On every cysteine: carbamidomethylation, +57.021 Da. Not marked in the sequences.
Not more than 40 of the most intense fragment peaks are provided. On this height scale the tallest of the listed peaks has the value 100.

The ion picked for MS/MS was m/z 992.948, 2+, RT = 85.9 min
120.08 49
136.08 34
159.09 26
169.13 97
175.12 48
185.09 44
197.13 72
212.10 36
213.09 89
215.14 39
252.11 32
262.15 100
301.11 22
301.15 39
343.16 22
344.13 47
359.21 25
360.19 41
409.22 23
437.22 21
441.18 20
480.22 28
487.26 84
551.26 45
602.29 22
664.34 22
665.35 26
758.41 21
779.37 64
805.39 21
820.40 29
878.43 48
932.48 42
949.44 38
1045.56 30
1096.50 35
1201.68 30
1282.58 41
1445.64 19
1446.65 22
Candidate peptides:
1) [+26.0157]-EGMPVYWFEAFDQPSR (confidence 90%)
Monoisotopic mass: 1983.8825 Da
Share of listed intensity explained: 62%
Bonds covered: 13 of 15
Observed mass: 1983.881 Da
Assigned peaks: 175.12 [y1], 262.15 [y2], 359.21 [y3], 487.26 [y4], 602.29 [y5], 820.40 [y7], 949.44 [y8], 1096.50 [y9], 1282.58 [y10], 1445.64 [y11], 213.09 [b2], 344.13 [b3], 441.18 [b4], 185.09 [a2], 169.13 [internal PV-CO], 197.13 [internal PV], 360.19 [internal PVY], 120.08 [imm(F)], 136.08 [imm(Y)], 159.09 [imm(W)], 1446.65 [y11 13C]

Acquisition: Protein cleavage by trypsin. Instrument = Q Exactive HF.